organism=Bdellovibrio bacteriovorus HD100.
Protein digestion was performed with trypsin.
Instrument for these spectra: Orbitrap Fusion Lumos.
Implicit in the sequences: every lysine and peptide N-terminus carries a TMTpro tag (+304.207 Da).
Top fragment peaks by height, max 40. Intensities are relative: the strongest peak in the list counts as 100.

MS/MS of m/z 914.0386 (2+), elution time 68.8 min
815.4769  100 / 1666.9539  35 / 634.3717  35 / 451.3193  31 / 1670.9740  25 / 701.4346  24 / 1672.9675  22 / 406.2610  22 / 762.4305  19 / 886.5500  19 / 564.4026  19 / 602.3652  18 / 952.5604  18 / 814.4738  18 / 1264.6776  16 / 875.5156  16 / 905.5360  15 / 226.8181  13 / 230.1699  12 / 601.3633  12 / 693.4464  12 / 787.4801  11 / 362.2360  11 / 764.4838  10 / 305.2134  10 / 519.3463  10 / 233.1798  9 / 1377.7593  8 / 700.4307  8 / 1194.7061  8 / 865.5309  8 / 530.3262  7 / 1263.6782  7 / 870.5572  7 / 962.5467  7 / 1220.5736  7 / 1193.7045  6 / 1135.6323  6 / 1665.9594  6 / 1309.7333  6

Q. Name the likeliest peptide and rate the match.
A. TIDQLSTAELK
Confidence: 99%

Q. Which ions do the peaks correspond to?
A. 634.3717 b3 | 451.3193 y1 | 406.2610 b1 | 762.4305 b4 | 564.4026 y2 | 952.5604 y6 | 875.5156 b5 | 693.4464 y3 | 764.4838 y4 | 305.2134 tag ion | 519.3463 b2 | 1194.7061 y8 M+1 | 865.5309 y5 | 1263.6782 b9 | 962.5467 b6 | 1193.7045 y8

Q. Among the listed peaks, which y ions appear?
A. y1, y2, y3, y4, y5, y6 and y8.

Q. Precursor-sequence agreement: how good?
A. The theoretical value, m/z 914.0396, yields a relative error of -1.1 ppm.

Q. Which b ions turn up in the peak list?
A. b1, b2, b3, b4, b5, b6 and b9.

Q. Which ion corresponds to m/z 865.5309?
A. The peak at m/z 865.5309 comes from y5, that is, the last 5 residues (TAELK), charge 1+.